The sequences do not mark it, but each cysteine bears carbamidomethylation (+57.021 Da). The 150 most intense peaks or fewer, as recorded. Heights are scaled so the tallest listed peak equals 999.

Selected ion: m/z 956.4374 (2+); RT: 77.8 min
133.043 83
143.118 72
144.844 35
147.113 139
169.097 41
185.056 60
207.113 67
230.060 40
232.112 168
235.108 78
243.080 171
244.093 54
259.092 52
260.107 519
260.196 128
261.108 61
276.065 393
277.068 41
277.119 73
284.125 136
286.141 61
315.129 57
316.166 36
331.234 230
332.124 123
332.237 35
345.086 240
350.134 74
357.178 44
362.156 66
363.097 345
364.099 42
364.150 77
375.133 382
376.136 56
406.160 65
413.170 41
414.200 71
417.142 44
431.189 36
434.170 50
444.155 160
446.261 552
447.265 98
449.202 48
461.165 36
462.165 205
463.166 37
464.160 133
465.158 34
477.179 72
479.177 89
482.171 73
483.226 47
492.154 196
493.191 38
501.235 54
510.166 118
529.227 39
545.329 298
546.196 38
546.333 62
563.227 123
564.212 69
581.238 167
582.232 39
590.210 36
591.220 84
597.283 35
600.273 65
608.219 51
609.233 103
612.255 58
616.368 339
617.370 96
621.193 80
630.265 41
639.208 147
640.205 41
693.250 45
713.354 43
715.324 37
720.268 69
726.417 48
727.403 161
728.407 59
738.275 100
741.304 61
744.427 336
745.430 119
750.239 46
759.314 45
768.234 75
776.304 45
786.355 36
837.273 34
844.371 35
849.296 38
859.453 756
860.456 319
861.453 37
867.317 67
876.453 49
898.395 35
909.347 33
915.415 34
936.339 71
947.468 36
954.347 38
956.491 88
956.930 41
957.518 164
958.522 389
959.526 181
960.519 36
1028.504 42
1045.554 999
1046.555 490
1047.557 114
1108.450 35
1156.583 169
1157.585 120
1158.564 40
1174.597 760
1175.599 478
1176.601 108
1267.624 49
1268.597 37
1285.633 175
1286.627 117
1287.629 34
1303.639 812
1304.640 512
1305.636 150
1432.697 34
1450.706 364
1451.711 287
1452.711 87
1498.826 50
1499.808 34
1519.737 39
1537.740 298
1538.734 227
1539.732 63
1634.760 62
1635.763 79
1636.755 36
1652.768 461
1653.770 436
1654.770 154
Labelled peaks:
* 1045.55 = y10
* 1303.64 = y12
* 1174.60 = y11
* 859.45 = y8
* 446.26 = y4
* 260.11 = b2
* 1304.64 = y12 iso1
* 1046.56 = y10 iso1
* 1175.60 = y11 iso1
* 1652.77 = y15
* 1653.77 = y15 iso1
* 276.07 = internal CD
* 958.52 = y9
* 375.13 = b3
* 1450.71 = y13
* 363.10 = internal CDS
* 616.37 = y6
* 744.43 = y7
* 860.46 = y8 iso1
* 545.33 = y5
* 1537.74 = y14
* 1451.71 = y13 iso1
* 345.09 = internal CDS-H2O
* 331.23 = y3
* 1538.73 = y14 iso1
* 462.17 = b4
* 959.53 = y9 iso1
* 1285.63 = y12-H2O
* 1156.58 = y11-H2O
* 232.11 = a2
* 581.24 = a5
* 727.40 = y7-NH3
* 444.16 = b4-H2O
* 1654.77 = y15 iso2
* 1305.64 = y12 iso2
* 147.11 = y1
* 260.20 = y2
* 332.12 = internal DSF-H2O
* 1157.59 = y11-H2O iso1
* 745.43 = y7 iso1
* 510.17 = internal CDSF
* 1286.63 = y12-H2O iso1
* 1047.56 = y10 iso2
* 1176.60 = y11 iso2
* 609.23 = b5
* 738.28 = b6
* 447.27 = y4 iso1
* 617.37 = y6 iso1
* 479.18 = internal DSFE
* 1452.71 = y13 iso2
* 591.22 = b5-H2O
* 133.04 = imm(C(cam))
* 1635.76 = y15-H2O iso1
* 235.11 = internal SF
* 364.15 = internal SFE
* 350.13 = internal DSF
* 277.12 = internal FE
* 936.34 = b8-H2O
* 414.20 = internal VDQA
* 720.27 = b6-H2O
* 867.32 = b7
* 207.11 = internal SF-CO
* 406.16 = internal FEE
* 1539.73 = y14 iso2
* 546.33 = y5 iso1
* 1634.76 = y15-H2O
* 286.14 = internal AVD
* 261.11 = b2 iso1
* 728.41 = y7-NH3 iso1
* 315.13 = internal DQA
* 376.14 = b3 iso1
* 244.09 = internal DQ
* 259.09 = internal EE
* 434.17 = a4
* 726.42 = y7-H2O
* 357.18 = internal AVDA
* 364.10 = internal CDS iso1
* 277.07 = internal CD iso1
* 1519.74 = y14-H2O
* 493.19 = internal SFEE
* 954.35 = b8
* 463.17 = b4 iso1
* 861.45 = y8 iso2
* 1636.76 = y15-H2O iso2
* 898.40 = y16-NH3(2+)
* 332.24 = y3 iso1
* 1287.63 = y12-H2O iso2
* 1432.70 = y13-H2O
Best match: VCDSFEESVDQAVDALK
Conf.: 99%
Could also be: nothing close
Monoisotopic mass: 1910.8568 Da | Precursor mass error: +1.8 ppm | Source protein: Ribosomal subunit interface protein (raiA, D8DU26) | Position in protein: 70-86 | Measured neutral mass: 1910.860 Da

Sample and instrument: Sample source (organism): Segatella baroniae B14. Sample details: strain: B14; material: cells; medium: M2-B. The digestion used trypsin. For these measurements the instrument was Q Exactive HF and fragmentation was done by HCD.